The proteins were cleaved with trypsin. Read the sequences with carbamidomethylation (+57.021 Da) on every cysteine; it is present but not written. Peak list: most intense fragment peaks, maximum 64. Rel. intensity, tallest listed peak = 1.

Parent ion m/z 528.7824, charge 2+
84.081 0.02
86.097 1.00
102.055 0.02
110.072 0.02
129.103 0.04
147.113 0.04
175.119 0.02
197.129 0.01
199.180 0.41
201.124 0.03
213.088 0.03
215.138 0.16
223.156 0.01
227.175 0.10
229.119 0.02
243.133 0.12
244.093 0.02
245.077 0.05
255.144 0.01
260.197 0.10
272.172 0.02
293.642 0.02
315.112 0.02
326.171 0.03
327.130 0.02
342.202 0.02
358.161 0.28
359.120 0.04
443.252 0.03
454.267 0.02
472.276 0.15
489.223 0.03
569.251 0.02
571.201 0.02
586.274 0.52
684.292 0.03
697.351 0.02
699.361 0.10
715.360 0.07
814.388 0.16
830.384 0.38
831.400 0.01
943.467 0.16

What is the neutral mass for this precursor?
1055.550 Da; that is (m/z − 1.00728) times 2.

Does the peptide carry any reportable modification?
No, none.

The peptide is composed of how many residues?
Residues: 9.

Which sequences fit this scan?
* ILDENPDLK (prob. 99%)

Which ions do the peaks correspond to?
y1 = 147.113; y2 = 260.197; y4 = 472.276; y6 = 715.360; y7 = 830.384; y8 = 943.467; b2 = 227.175; b3 = 342.202; y1-H2O = 129.103; y4-H2O = 454.267; y6-H2O = 697.351; a2 = 199.180; internal-LD-CO = 201.124; internal-PD = 213.088; internal-LD = 229.119; internal-EN = 244.093; internal-DE = 245.077; internal-PDL = 326.171; internal-NPD = 327.130; internal-LDE = 358.161; internal-DEN = 359.120; imm. K-NH3 = 84.081; imm. L/I = 86.097; imm. E = 102.055